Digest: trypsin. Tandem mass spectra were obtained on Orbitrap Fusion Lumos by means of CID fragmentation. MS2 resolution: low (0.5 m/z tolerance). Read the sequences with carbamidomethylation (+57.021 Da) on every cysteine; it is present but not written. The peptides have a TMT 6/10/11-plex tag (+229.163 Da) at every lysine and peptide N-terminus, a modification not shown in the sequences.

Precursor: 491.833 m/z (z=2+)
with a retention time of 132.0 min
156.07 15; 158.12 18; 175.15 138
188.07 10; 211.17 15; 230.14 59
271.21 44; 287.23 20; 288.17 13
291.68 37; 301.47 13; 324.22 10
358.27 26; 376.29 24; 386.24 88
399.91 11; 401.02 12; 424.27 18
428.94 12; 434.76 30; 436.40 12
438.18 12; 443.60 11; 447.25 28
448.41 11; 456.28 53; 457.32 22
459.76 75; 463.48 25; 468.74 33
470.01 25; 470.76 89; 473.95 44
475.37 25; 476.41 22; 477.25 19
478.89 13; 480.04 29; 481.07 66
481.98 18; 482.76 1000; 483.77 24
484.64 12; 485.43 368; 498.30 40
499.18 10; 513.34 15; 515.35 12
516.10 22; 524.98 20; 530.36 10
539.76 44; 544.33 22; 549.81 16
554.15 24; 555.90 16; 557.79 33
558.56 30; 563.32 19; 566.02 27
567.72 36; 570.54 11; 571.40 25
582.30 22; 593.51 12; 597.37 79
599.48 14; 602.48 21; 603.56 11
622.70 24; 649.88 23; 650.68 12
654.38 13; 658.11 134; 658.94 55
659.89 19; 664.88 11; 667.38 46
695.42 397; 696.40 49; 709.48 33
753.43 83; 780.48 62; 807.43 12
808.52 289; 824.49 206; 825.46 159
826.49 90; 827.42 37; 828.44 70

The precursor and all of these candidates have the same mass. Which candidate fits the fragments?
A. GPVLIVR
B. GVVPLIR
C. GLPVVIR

B

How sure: 95%
Ions assigned:
482.76  p-H2O^2
695.42  b_5
485.43  b_3
808.52  b_6
175.15  y_1
386.24  b_2
597.37  y_5
271.21  y_2-NH3
498.30  y_4
358.27  a_2
582.30  b_4
287.23  b_1
499.18  y_4 13C